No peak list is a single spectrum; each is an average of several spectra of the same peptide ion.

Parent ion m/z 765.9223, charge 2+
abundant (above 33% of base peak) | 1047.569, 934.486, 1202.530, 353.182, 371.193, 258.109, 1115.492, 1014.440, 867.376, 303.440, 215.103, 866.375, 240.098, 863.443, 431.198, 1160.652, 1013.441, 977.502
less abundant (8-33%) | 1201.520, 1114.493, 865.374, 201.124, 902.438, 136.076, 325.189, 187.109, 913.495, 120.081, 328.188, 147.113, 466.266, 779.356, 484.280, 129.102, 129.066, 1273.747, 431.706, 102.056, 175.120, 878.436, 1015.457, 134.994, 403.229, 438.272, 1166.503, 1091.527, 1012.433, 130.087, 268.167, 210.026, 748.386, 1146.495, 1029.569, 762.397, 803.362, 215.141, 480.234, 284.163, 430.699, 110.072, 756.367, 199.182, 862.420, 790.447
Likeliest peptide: EQLIIATADLSGATK
Match confidence: confident, 99%
Theoretical neutral mass: 1529.8301 Da; Matched intensity: 35%; Cleavages seen: 7 of 14
Annotated peaks: 147.113 is y1 +K; 762.397 is y8; 863.443 is y9 +T; 934.486 is y10 +A; 1047.569 is y11 +I; 1160.652 is y12 +I; 1273.747 is y13 +L; 258.109 is b2 +EQ; 371.193 is b3 +L; 484.280 is b4 +I; 129.102 is y1-H2O; 130.087 is y1-NH3; 240.098 is b2-H2O; 353.182 is b3-H2O; 466.266 is b4-H2O; 102.056 is a1

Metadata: The sample comes from Escherichia coli. How were the ions fragmented? By HCD.